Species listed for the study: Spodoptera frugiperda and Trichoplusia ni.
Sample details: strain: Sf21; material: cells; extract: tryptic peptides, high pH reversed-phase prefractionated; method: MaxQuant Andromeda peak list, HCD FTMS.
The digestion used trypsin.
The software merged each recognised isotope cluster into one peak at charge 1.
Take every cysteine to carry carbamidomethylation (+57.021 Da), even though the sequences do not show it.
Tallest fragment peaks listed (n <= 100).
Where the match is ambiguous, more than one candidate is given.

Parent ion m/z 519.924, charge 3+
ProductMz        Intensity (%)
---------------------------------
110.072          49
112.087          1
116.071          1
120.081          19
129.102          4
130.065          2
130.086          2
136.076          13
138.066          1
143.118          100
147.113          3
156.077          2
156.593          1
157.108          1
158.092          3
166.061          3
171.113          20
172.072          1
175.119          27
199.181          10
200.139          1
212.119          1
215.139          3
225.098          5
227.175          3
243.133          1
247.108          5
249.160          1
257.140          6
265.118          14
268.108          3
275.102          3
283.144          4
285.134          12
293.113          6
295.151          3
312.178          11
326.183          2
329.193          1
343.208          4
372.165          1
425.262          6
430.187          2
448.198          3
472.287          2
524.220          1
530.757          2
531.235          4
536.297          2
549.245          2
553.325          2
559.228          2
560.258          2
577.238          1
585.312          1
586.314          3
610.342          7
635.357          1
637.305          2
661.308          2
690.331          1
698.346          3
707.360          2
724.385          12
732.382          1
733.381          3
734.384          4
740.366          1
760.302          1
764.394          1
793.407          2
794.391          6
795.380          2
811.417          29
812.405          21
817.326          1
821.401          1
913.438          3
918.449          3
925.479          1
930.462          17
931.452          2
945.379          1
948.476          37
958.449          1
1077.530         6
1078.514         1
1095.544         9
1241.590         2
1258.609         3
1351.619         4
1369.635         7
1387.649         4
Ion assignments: 110.072 (immonium H) | 112.087 (immonium R-NH3) | 120.081 (immonium F) | 136.076 (immonium Y) | 143.118 (a2) | 156.593 (y2++) | 157.108 (y1-H2O) | 158.092 (y1-NH3) | 171.113 (b2) | 172.072 (internal-NG) | 175.119 (y1) | 215.139 (internal-LE-CO) | 225.098 (internal-HS) | 243.133 (internal-LE) | 257.140 (internal-FH-CO) | 265.118 (internal-EY-CO) | 275.102 (internal-EY-H2O) | 285.134 (internal-FH) | 293.113 (internal-EY) | 295.151 (y2-NH3) | 312.178 (y2) | 372.165 (internal-FHS) | 425.262 (y3) | 448.198 (internal-YFH) | 536.297 (y4-NH3) | 553.325 (y4) | 577.238 (internal-EYFH) | 610.342 (y5) | 707.360 (y6-NH3) | 724.385 (y6) | 793.407 (y7-H2O) | 794.391 (y7-NH3) | 811.417 (y7) | 930.462 (y8-H2O) | 931.452 (y8-NH3) | 948.476 (y8) | 1077.530 (y9-H2O) | 1078.514 (y9-NH3) | 1095.544 (y9) | 1241.590 (y10-NH3) | 1258.609 (y10) | 1369.635 (y11-H2O) | 1387.649 (y11)
Top candidate: GLEYFHSNGQIHR
P(correct): 99%
Close rivals: none found
Elemental formula: C69H100N22O20; Backbone bonds with an ion: 11 of 12; Order not shown by the fragments: G1-L2